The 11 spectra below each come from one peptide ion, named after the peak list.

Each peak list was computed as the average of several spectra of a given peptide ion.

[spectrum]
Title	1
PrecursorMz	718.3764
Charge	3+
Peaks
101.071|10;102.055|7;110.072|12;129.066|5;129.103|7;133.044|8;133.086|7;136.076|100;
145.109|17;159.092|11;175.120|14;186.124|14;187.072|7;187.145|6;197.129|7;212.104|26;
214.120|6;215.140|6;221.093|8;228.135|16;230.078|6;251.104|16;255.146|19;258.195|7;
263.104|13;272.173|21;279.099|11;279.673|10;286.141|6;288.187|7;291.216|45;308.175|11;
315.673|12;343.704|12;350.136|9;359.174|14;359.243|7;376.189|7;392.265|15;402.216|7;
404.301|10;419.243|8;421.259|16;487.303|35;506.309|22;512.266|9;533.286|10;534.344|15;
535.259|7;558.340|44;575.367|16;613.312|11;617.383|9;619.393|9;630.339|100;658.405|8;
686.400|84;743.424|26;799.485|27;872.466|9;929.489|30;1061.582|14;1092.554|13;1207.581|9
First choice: (+144.10)-LTQAQIFDYGEIPNFPR - 99%
Elemental formula: C97[13C]3H149N24[15N]O28; Share of listed intensity explained: 70%; Bond coverage: 16 of 16; Order not shown by the fragments: none
Labelled peaks: 101.071 = imm(Q), 102.055 = imm(E), 136.076 = imm(Y), 145.109 = tag ion, 175.120 = y1, 187.072 = int(GE), 212.104 = int(PN), 221.093 = int(YG), 251.104 = int(DY-CO), 255.146 = y2-NH3, 258.195 = b1, 263.104 = int(FD), 272.173 = y2, 279.099 = int(DY), 315.673 = y5++, 350.136 = int(YGE), 359.174 = int(PNF), 359.243 = b2, 376.189 = int(IFD), 402.216 = y3-NH3, 419.243 = y3, 487.303 = b3, 533.286 = y4, 558.340 = b4, 613.312 = y5-NH3, 630.339 = y5, 658.405 = a5, 686.400 = b5, 743.424 = y6, 799.485 = b6, 872.466 = y7, 929.489 = y8, 1061.582 = b8, 1092.554 = y9, 1207.581 = y10

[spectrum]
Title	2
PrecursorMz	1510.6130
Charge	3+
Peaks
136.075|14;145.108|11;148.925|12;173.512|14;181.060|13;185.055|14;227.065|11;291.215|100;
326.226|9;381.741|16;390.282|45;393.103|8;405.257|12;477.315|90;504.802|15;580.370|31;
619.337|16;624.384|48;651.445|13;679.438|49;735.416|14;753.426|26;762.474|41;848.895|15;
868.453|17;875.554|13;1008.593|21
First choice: (+144.10)-K(+144.10)YVTIDNDDDNDADEDEDEDDDDDDDLDEDEFSVK(+144.10) - 90%
Elemental formula: C175[13C]9H269N42[15N]3O88; Share of listed intensity explained: 87%; Bond coverage: 11 of 34; Order not shown by the fragments: K1-Y2, T4-D6, N7-D8, D9-D12, A13-E29
Labelled peaks: 136.075 = imm(Y), 145.108 = tag ion, 291.215 = y1, 381.741 = b4-H2O++, 390.282 = y2, 477.315 = y3, 504.802 = b6++, 580.370 = b2, 619.337 = b8++, 624.384 = y4, 651.445 = a3, 679.438 = b3, 735.416 = y5-H2O, 753.426 = y5, 762.474 = b4-H2O, 848.895 = b12++, 868.453 = y6, 875.554 = b5-H2O, 1008.593 = b6

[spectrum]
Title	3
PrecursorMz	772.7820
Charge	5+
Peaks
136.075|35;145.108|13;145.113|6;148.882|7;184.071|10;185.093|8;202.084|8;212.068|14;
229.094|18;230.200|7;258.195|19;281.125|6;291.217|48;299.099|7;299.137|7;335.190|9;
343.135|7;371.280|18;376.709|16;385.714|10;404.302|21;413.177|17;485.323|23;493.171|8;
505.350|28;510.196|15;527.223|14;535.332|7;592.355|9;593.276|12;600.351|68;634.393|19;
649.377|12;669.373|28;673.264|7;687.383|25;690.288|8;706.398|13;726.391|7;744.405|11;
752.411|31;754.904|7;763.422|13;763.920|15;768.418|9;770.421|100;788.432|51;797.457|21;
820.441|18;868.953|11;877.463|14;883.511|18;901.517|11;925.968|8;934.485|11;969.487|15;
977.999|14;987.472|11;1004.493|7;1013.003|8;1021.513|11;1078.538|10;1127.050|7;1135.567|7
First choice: (+144.10)-IINDSTLPSNNNYNNSSNNNNNNNK(+144.10)YETLK(+144.10) - 99%
Elemental formula: C152[13C]9H255N48[15N]3O59; Share of listed intensity explained: 82%; Bond coverage: 24 of 29; Order not shown by the fragments: P8-Y13
Labelled peaks: 136.075 = imm(Y), 145.108 = tag ion, 184.071 = int(SN-H2O), 185.093 = int(PS), 202.084 = int(SN), 229.094 = int(NN), 230.200 = a1, 258.195 = b1, 281.125 = int(PSN-H2O), 291.217 = y1, 299.137 = int(PSN), 343.135 = int(NNN), 371.280 = b2, 404.302 = y2, 413.177 = int(PSNN), 485.323 = b3, 505.350 = y3, 527.223 = int(PSNNN), 535.332 = y6++, 592.355 = y7++, 600.351 = b4, 634.393 = y4, 649.377 = y8++, 669.373 = b5-H2O, 687.383 = b5, 690.288 = int(PSNNNY), 706.398 = y9++, 754.904 = y10-NH3++, 763.422 = y10++, 763.920 = y10++ M+1, 770.421 = b6-H2O, 788.432 = b6, 797.457 = y5, 820.441 = y11++, 868.953 = y12-NH3++, 877.463 = y12++, 883.511 = b7-H2O, 901.517 = b7, 925.968 = y13-NH3++, 934.485 = y13++, 969.487 = y14-NH3++, 977.999 = y14++, 1013.003 = y15-NH3++, 1021.513 = y15++, 1078.538 = y16++, 1127.050 = y17-NH3++, 1135.567 = y17++

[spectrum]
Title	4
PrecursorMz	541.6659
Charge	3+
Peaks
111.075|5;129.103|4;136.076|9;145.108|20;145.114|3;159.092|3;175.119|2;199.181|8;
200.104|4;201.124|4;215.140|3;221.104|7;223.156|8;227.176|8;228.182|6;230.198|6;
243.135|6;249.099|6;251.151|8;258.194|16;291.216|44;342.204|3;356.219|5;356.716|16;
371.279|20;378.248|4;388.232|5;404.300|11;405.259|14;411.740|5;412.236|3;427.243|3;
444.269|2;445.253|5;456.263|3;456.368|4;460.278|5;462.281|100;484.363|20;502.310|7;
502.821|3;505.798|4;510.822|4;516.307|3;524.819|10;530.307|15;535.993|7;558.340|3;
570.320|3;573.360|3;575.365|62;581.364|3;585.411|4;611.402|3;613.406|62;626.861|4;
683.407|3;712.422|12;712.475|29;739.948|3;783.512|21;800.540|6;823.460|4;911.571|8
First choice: (+144.10)-LILEVAQHLGNK(+144.10) - 99%
Elemental formula: C68[13C]6H127N19[15N]2O19; Share of listed intensity explained: 83%; Bond coverage: 11 of 11; Order not shown by the fragments: none
Labelled peaks: 145.108 = tag ion, 199.181 = int(IL-CO), 200.104 = int(AQ), 215.140 = int(LE-CO), 223.156 = int(HL-CO), 227.176 = int(IL), 230.198 = a1, 243.135 = int(LE), 251.151 = int(HL), 258.194 = b1, 291.216 = y1, 342.204 = int(LEV), 356.219 = int(ILE), 356.716 = y5++, 371.279 = b2, 388.232 = y2-NH3, 405.259 = y2, 412.236 = y6-NH3++, 444.269 = y3-H2O, 445.253 = y3-NH3, 456.263 = y7++, 456.368 = a3, 462.281 = y3, 484.363 = b3, 505.798 = y8++, 516.307 = b8-NH3++, 524.819 = b8++, 535.993 = p-NH3+++, 558.340 = y4-NH3, 570.320 = y9++, 575.365 = y4, 581.364 = b9++, 585.411 = a4, 613.406 = b4, 626.861 = y10++, 683.407 = y11++, 712.422 = y5, 712.475 = b5, 783.512 = b6, 823.460 = y6-NH3, 911.571 = b7

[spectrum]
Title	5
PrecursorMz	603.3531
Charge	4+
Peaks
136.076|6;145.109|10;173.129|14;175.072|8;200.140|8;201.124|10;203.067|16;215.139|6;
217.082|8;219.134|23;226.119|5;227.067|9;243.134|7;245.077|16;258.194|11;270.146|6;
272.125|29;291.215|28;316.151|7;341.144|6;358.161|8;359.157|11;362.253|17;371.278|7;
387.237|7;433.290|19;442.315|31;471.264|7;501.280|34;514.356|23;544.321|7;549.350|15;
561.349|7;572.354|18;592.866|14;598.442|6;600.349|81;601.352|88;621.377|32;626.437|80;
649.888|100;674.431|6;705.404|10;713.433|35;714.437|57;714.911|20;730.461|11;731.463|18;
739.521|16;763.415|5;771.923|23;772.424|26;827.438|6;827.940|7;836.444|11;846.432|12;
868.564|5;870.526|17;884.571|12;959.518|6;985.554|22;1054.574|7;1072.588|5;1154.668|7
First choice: (+144.10)-LLAALLEDEGGSGRPLLQAAK(+144.10) - 99%
Elemental formula: C101[13C]6H184N28[15N]2O32; Share of listed intensity explained: 44%; Bond coverage: 16 of 20; Order not shown by the fragments: A4-L5, D8-E9, G13-R14, P15-L16
Labelled peaks: 145.109 = tag ion, 258.194 = b1, 291.215 = y1, 358.161 = int(LED), 362.253 = y2, 371.278 = b2, 433.290 = y3, 442.315 = b3, 544.321 = y4-NH3, 549.350 = y9++, 561.349 = y4, 592.866 = y10++, 598.442 = a5, 621.377 = y11++, 626.437 = b5, 649.888 = y12++, 674.431 = y5, 705.404 = y13-H2O++, 739.521 = b6, 763.415 = y14-NH3++, 771.923 = y14++, 772.424 = y14++ M+1, 827.438 = y15-H2O++, 827.940 = y15-H2O++ M+1, 836.444 = y15++, 868.564 = b7, 884.571 = y7

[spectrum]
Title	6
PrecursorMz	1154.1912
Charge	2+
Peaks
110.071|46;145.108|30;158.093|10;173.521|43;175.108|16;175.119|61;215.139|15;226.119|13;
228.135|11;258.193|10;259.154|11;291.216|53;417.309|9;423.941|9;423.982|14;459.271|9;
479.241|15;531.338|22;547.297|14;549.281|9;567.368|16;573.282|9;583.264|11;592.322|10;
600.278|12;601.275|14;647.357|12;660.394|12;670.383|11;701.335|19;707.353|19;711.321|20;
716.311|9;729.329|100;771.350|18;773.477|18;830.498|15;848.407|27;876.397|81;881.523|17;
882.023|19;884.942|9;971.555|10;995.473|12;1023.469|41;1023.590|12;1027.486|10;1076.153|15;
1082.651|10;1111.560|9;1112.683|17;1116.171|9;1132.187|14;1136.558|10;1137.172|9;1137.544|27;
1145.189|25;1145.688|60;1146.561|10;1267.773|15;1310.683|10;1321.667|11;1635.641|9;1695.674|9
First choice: (+144.10)-K(+144.10)EGGLGPLNIPLLADVTRR - 90%
Elemental formula: C97[13C]6H179N29[15N]2O28; Share of listed intensity explained: 26%; Bond coverage: 8 of 18; Order not shown by the fragments: P7-I10, P11-D15, V16-R18
Labelled peaks: 145.108 = tag ion, 158.093 = y1-NH3, 175.119 = y1, 228.135 = int(GGL), 417.309 = b1, 531.338 = y4, 660.394 = b4, 773.477 = b5, 830.498 = b6, 881.523 = y17++, 882.023 = y17++ M+1, 1145.189 = p-H2O++, 1145.688 = p-NH3++, 1267.773 = b10

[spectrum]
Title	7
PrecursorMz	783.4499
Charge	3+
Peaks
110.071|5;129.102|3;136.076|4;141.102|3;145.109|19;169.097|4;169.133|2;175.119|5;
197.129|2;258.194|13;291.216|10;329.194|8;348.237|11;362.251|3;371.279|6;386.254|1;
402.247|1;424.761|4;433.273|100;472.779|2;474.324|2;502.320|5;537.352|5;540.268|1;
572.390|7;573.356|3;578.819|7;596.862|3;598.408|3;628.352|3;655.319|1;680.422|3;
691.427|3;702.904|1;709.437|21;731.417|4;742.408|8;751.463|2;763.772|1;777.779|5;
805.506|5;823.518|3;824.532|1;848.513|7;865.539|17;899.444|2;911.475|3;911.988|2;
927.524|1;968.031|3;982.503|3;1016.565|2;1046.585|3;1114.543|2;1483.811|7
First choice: (+144.10)-IIMATNRPDVLDPALVRPGR - 99%
Elemental formula: C100[13C]3H178N31[15N]O28S; Share of listed intensity explained: 69%; Bond coverage: 10 of 19; Order not shown by the fragments: T5-R7, P8-D9, L11-D12, P13-R17, P18-G19
Labelled peaks: 141.102 = int(PA-CO), 145.109 = tag ion, 169.097 = int(PA), 175.119 = y1, 258.194 = b1, 329.194 = y3, 371.279 = b2, 424.761 = y8-NH3++, 433.273 = y8++, 472.779 = b7++, 474.324 = a3, 502.320 = b3, 537.352 = int(PALVR), 540.268 = int(PDVLD), 573.356 = b4, 578.819 = b9++, 596.862 = y11++, 628.352 = b10++, 680.422 = y6-NH3, 702.904 = y13++, 742.408 = b12++, 751.463 = y7-NH3, 777.779 = p-NH3+++, 848.513 = y8-NH3, 865.539 = y8, 927.524 = b7-NH3, 1483.811 = b12

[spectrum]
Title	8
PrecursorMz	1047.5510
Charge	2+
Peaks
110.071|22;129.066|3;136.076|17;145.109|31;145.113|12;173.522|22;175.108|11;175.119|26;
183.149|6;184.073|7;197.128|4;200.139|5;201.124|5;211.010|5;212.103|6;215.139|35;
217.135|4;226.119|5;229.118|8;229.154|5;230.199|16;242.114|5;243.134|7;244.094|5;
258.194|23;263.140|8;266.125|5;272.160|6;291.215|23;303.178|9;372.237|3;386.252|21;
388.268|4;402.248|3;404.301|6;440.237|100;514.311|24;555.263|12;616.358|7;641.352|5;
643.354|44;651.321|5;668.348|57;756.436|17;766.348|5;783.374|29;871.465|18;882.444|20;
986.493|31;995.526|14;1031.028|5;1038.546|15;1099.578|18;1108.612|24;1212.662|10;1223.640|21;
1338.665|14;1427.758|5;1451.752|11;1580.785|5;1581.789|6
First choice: (+144.10)-LQQELDDLLVDLDHQR - 99%
Elemental formula: C87[13C]3H148N25[15N]O31; Share of listed intensity explained: 78%; Bond coverage: 15 of 15; Order not shown by the fragments: none
Labelled peaks: 110.071 = imm(H), 145.109 = tag ion, 175.119 = y1, 201.124 = int(LD-CO), 215.139 = int(EL-CO), 229.118 = int(LD), 230.199 = a1, 243.134 = int(EL), 258.194 = b1, 266.125 = int(HQ), 303.178 = y2, 386.252 = b2, 440.237 = y3, 514.311 = b3, 555.263 = y4, 643.354 = b4, 651.321 = y5-NH3, 668.348 = y5, 756.436 = b5, 766.348 = y6-NH3, 783.374 = y6, 871.465 = b6, 882.444 = y7, 986.493 = b7, 995.526 = y8, 1038.546 = p-H2O++, 1099.578 = b8, 1108.612 = y9, 1212.662 = b9, 1223.640 = y10, 1338.665 = y11, 1451.752 = y12, 1580.785 = y13, 1581.789 = y13 M+1

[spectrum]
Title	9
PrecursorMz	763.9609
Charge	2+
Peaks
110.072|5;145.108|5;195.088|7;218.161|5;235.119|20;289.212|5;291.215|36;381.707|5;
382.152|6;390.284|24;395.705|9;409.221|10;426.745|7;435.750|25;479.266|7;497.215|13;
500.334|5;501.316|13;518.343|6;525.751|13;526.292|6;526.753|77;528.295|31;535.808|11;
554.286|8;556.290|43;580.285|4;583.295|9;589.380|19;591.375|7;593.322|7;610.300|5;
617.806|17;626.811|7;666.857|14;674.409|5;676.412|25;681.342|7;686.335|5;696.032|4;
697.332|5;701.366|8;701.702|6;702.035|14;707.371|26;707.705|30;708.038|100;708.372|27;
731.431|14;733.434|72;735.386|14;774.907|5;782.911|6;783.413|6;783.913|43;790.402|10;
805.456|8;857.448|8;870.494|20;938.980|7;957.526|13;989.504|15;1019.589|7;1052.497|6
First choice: (+144.10)-LHLTLSANLEK(+144.10) - 90%
Elemental formula: C63[13C]6H119N17[15N]2O19; Share of listed intensity explained: 7%; Bond coverage: 3 of 10; Order not shown by the fragments: L1-L3, T4-L5, S6-E10
Labelled peaks: 110.072 = imm(H), 145.108 = tag ion, 291.215 = y1, 591.375 = b4-H2O, 805.456 = y6, 1019.589 = y8

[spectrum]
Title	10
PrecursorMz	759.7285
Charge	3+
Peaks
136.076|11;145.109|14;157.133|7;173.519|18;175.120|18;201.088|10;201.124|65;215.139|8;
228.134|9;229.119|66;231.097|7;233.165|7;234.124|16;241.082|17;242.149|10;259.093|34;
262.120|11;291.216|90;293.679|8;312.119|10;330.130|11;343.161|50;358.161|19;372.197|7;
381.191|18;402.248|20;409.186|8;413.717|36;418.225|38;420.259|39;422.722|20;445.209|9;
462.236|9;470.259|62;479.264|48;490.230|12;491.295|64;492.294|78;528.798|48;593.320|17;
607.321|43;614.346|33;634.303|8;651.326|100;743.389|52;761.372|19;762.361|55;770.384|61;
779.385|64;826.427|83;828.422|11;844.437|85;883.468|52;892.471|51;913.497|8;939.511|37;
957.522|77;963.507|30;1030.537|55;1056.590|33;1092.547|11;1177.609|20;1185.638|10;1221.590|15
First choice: (+144.10)-IC(+57.02)PVETLVEEAIQC(+57.02)AEK(+144.10) - 99%
Elemental formula: C92[13C]6H165N23[15N]2O32S2; Share of listed intensity explained: 63%; Bond coverage: 14 of 16; Order not shown by the fragments: I1-C2, P3-V4
Labelled peaks: 145.109 = tag ion, 201.088 = int(EA), 201.124 = int(VE-CO), 215.139 = int(TL), 229.119 = int(VE), 231.097 = int(ET), 241.082 = int(EE-H2O), 242.149 = int(IQ), 259.093 = int(EE), 291.216 = y1, 312.119 = int(EEA-H2O), 330.130 = int(EEA), 358.161 = int(VEE), 381.191 = y5-H2O++, 402.248 = y2-H2O, 418.225 = b2, 420.259 = y2, 491.295 = y3, 614.346 = b4, 634.303 = y4-NH3, 651.326 = y4, 743.389 = b5, 761.372 = y5-H2O, 762.361 = y5-NH3, 779.385 = y5, 826.427 = b6-H2O, 844.437 = b6, 892.471 = y6, 939.511 = b7-H2O, 957.522 = b7, 963.507 = y7, 1056.590 = b8, 1092.547 = y8, 1185.638 = b9, 1221.590 = y9

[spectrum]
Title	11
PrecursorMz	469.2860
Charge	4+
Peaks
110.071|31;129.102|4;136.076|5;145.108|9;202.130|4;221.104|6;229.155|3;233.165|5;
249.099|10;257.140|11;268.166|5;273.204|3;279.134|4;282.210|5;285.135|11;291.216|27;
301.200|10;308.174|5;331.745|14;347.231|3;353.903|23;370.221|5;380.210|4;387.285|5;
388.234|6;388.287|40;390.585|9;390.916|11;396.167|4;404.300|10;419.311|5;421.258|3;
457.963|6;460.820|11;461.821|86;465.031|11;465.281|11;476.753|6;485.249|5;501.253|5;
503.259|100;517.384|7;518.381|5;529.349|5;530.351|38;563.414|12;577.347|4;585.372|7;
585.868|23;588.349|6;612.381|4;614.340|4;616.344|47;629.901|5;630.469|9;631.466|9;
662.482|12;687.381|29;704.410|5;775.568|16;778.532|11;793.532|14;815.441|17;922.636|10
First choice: (+144.10)-GVSDLAQHFLVK(+144.10)K(+144.10) - 99%
Elemental formula: C78[13C]9H144N21[15N]3O21; Share of listed intensity explained: 76%; Bond coverage: 12 of 12; Order not shown by the fragments: none
Labelled peaks: 110.071 = imm(H), 145.108 = tag ion, 202.130 = b1, 257.140 = int(HF-CO), 273.204 = a2, 282.210 = y2++, 285.135 = int(HF), 291.216 = y1, 301.200 = b2, 331.745 = y3++, 353.903 = y6+++, 370.221 = b3-H2O, 388.234 = b3, 388.287 = y4++, 457.963 = y9+++, 461.821 = y5++, 465.031 = p-NH3++++, 465.281 = p-NH3++++ M+1, 476.753 = b8++, 485.249 = b4-H2O, 503.259 = b4, 530.351 = y6++, 563.414 = y2, 585.868 = y7-NH3++, 588.349 = a5, 616.344 = b5, 629.901 = y8++, 662.482 = y3, 687.381 = b6, 775.568 = y4, 815.441 = b7, 922.636 = y5

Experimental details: This one is from Plasmodium falciparum. Precursor fragmentation: HCD.